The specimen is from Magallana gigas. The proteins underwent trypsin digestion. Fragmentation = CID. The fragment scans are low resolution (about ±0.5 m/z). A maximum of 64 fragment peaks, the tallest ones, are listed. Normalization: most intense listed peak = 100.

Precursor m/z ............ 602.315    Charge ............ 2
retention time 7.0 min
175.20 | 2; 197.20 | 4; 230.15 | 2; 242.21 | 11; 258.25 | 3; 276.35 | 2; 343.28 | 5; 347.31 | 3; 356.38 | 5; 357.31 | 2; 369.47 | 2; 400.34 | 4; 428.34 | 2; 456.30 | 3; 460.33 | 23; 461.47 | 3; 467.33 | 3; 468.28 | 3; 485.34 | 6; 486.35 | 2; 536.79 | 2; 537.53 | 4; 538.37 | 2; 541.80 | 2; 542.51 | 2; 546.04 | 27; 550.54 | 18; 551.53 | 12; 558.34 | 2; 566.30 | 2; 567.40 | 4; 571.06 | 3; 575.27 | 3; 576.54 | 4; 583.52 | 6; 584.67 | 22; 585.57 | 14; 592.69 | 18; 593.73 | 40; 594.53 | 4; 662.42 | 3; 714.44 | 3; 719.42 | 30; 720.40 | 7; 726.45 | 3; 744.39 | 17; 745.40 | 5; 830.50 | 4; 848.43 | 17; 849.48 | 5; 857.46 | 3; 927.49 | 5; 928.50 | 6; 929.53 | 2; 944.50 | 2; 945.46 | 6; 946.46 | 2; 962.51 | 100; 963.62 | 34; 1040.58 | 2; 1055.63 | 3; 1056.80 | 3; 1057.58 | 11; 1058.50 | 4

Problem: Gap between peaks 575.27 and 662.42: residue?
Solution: The peaks are 87.15 apart, matching serine (S) with residue mass 87.03.

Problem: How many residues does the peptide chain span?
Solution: Residues: 11.

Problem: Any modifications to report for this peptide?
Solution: Negative.

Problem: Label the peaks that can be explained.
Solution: y2 +EK at 276.35, y3 +A at 347.31, y4 +L at 460.33, y5 +D at 575.27, y6 +S at 662.42, y7 +G at 719.42, y8 +E at 848.43, y9 +N at 962.51, y10 2+ +K at 546.04, b2 +LK at 242.21, b3 +N at 356.38, b4 +E at 485.34, b7 +GSD at 744.39, b8 +L at 857.46, b9 +A at 928.50, b10 +E at 1057.58, y2-H2O at 258.25, y5-NH3 at 558.34, y8-H2O at 830.50, y9-H2O at 944.50, y9-NH3 at 945.46, b4-H2O at 467.33, b7-H2O at 726.45, b10-NH3 at 1040.58, p-H2O 2+ at 593.73, y4 isotope at 461.47, b4 isotope at 486.35, y7 isotope at 720.40, b7 isotope at 745.40, y8 isotope at 849.48, b9 isotope at 929.53, y9-NH3 isotope at 946.46, y9 isotope at 963.62, b10 isotope at 1058.50

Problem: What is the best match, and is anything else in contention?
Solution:
* LKNEGSDLAEK: near certain